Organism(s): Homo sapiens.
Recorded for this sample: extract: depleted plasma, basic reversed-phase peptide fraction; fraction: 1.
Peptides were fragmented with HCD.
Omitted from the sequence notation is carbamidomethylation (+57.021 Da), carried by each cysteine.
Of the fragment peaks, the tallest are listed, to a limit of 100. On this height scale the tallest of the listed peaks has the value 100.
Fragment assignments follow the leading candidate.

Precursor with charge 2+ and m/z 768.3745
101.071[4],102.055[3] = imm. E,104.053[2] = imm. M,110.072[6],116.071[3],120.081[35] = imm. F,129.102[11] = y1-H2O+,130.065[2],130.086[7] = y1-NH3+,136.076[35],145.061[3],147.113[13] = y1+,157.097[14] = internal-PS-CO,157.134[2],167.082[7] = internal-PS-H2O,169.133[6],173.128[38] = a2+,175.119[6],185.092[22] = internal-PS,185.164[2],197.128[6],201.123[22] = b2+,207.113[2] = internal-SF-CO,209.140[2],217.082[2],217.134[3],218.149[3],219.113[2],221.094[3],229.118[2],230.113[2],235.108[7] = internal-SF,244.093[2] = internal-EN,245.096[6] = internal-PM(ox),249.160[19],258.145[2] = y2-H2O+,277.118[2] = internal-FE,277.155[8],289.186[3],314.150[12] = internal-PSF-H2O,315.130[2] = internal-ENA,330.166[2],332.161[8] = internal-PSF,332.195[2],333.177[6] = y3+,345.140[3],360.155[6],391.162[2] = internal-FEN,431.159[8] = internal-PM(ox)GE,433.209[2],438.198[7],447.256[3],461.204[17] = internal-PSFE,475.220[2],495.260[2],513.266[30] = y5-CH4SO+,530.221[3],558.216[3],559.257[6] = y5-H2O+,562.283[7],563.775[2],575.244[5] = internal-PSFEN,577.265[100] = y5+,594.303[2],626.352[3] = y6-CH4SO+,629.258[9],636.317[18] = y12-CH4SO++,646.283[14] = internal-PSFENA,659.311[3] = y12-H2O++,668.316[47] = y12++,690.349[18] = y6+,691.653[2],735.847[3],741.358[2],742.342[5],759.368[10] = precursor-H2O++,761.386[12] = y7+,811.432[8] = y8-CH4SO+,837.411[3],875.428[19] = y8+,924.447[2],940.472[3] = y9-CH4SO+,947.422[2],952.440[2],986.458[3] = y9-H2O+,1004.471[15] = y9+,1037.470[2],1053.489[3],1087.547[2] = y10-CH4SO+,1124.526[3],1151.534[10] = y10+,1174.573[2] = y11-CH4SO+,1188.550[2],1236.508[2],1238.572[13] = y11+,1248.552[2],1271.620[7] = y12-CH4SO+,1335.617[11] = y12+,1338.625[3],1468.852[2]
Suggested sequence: SLPSFENAIPM(ox)GEK - very high
Modifications: oxidation on M11; Protein match: Complement factor H (CFH, P08603); Residues: 991-1004; Taxon: Homo sapiens; Precursor neutral mass: 1534.734 Da; Residues whose order the peaks leave open: S1-L2, P10-M11, G12-E13